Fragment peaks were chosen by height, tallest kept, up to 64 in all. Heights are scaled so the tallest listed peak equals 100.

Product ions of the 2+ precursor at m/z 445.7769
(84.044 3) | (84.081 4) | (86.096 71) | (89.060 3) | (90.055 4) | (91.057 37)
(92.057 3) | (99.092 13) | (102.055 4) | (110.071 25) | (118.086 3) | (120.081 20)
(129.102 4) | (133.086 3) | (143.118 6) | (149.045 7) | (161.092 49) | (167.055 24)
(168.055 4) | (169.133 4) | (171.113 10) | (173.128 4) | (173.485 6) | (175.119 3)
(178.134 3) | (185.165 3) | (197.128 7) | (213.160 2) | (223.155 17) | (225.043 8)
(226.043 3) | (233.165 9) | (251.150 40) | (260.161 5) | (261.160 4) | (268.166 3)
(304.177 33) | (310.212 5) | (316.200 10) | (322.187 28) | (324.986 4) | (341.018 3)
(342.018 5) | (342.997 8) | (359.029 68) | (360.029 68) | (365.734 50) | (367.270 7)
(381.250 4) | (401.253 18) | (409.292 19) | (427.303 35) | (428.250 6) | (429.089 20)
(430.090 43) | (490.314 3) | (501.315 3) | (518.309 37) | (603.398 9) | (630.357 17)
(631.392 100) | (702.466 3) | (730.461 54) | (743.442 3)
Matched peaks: 90.06 [y1+]; 161.09 [y2+]; 260.16 [y3+]; 251.15 [b2+]; 322.19 [b3+]; 518.31 [b5+]; 631.39 [b6+]; 316.20 [b6++]; 730.46 [b7+]; 365.73 [b7++]; 401.25 [b8++]; 304.18 [b3-H2O+]; 223.16 [a2+]; 490.31 [a5+]; 603.40 [a6+]; 702.47 [a7+]; 143.12 [int. VA-CO]; 169.13 [int. PV-CO]; 171.11 [int. VA]; 185.17 [int. VL-CO]; 197.13 [int. PV]; 213.16 [int. VL]; 268.17 [int. APV]; 310.21 [int. PVL]; 381.25 [int. LAPV]; 86.10 [imm L/I]; 110.07 [imm H]
Candidate: HLAPVLVAA
Estimated confidence: 0.99
Molecular formula: C42H71N11O10; Monoisotopic mass: 889.5385 Da; Mass error: +0.8 ppm; Intensity explained: 56%; Protein match: Condensin complex subunit 1 (NCAPD2, Q15021); Residues: 253-261; Neutral mass: 889.539 Da; Stretches of unproven order: H1-L2, P4-V5

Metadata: organism=Homo sapiens. The sample: run type: fraction series; strain: SK-N-MC expressing HLA-A*02:01; material: cells; health: Ewing sarcoma; treatment: interferon gamma; dose: 100 IU/mL; time: 24 h; extract: HLA class I peptides (bb7.2 immunoprecipitation); fraction: 9. Was there a digestion step? No, the peptides were measured without protease treatment. Instrument used: Orbitrap Fusion. Fragmentation used: HCD.